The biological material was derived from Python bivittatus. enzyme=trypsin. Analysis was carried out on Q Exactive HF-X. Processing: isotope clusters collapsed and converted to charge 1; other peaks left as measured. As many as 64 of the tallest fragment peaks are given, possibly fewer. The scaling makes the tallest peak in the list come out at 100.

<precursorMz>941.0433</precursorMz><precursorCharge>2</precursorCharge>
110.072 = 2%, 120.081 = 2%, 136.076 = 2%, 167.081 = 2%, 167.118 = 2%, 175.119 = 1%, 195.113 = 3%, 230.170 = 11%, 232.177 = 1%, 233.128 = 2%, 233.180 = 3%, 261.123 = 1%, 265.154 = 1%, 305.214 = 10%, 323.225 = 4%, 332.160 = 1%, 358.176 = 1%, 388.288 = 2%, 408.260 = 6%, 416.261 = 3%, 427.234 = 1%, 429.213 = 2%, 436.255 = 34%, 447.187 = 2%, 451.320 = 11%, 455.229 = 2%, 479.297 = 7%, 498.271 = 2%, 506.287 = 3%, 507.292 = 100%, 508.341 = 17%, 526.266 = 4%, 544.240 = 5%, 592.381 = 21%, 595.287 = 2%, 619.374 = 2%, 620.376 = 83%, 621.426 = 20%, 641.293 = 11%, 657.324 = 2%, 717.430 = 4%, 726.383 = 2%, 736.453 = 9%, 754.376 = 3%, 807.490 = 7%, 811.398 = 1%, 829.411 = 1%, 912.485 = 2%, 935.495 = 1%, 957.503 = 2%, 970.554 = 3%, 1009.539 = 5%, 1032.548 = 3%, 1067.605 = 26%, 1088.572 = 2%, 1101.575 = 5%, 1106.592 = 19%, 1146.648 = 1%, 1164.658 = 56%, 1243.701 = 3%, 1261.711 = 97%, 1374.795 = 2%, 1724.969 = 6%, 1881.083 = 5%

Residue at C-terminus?
Lysine, K.

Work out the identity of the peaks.
136.076 -> Imm-Y; 167.118 -> int PP-28; 195.113 -> int PP; 233.128 -> int PY-28; 261.123 -> int PY; 305.214 -> tag ion; 332.160 -> int PYA; 358.176 -> int PPY; 408.260 -> a1; 429.213 -> int PPYA; 436.255 -> b1; 447.187 -> int PYAD; 451.320 -> y1; 455.229 -> int PPPY; 479.297 -> a2; 507.292 -> b2; 508.341 -> y2; 526.266 -> int PPPYA; 544.240 -> int PPYAD; 592.381 -> a3; 620.376 -> b3; 621.426 -> y3; 641.293 -> int PPPYAD; 657.324 -> int PPYADL; 717.430 -> b4; 736.453 -> y4; 807.490 -> y5; 970.554 -> y6; 1067.605 -> y7; 1146.648 -> y8-18; 1164.658 -> y8; 1243.701 -> y9-18; 1261.711 -> y9; 1374.795 -> y10; 1881.083 -> parent

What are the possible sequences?
[+304.2071]-MAIPPPYADLGK[+304.2071]
Estimated confidence: confident